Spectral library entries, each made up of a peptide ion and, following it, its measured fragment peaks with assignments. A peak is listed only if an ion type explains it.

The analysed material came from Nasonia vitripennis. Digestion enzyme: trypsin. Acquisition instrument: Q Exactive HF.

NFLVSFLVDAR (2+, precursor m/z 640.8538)
120.081 316 imm. F
158.093 35 y1-NH3
175.118 156 y1
185.164 89 internal-LV-CO
213.160 37 internal-LV
233.166 50 internal-FL-CO
234.123 903 a2
245.092 21 b2-NH3
246.155 665 y2
261.158 70 internal-FL
262.118 676 b2
330.183 19 internal-SFL-H2O
344.155 16 y3-NH3
347.208 48 a3
348.191 37 internal-SFL
357.188 75 b3-H2O
358.175 73 b3-NH3
361.181 88 y3
375.201 762 b3
447.258 37 internal-FLVS
460.250 91 y4
474.272 22 b4
573.332 131 y5
720.402 206 y6
807.432 999 y7
888.490 44 y8-H2O
906.500 903 y8
1001.580 15 y9-H2O
1019.585 553 y9
Confidence: confident, 99%

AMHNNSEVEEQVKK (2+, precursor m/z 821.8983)
129.102 736 y1-H2O
147.112 250 y1
252.110 189 internal-HN
275.206 271 y2
322.131 223 b3-H2O
340.142 676 b3
454.186 176 b4
720.854 937 y12²⁺
721.356 999 y12²⁺ iso1
813.383 568 precursor-NH3²⁺
1075.561 226 y9
1189.604 235 y10
1269.506 194 b11
1303.640 826 y11
Confidence: confident, 99%

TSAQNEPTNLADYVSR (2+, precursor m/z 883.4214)
161.092 26 a2
171.076 46 b2-H2O
175.118 30 y1
189.086 45 b2
200.102 67 internal-AQ
226.081 30 internal-NE-H2O
242.113 79 b3-H2O
243.108 42 internal-QN
244.091 42 internal-NE
260.123 20 b3
262.150 88 y2
287.134 18 internal-SAQ
314.145 28 internal-AQN
354.139 16 internal-QNE-H2O
361.218 50 y3
372.149 26 internal-QNE
388.182 46 b4
443.187 28 internal-AQNE
485.199 66 b5-NH3
502.221 30 b5
524.282 132 y4
612.293 15 internal-PTNLAD
613.256 37 b6-H2O
614.244 54 b6-NH3
631.267 84 b6
639.308 77 y5
710.345 142 y6
744.852 29 y13-H2O²⁺
823.428 67 y7
937.476 56 y8
1038.522 53 y9
1117.559 23 y10-H2O
1118.547 40 y10-NH3
1135.571 999 y10
1246.611 25 y11-H2O
1264.616 140 y11
1361.622 18 y12-NH3
1378.657 210 y12
1489.682 24 y13-NH3
Confidence: confident, 99%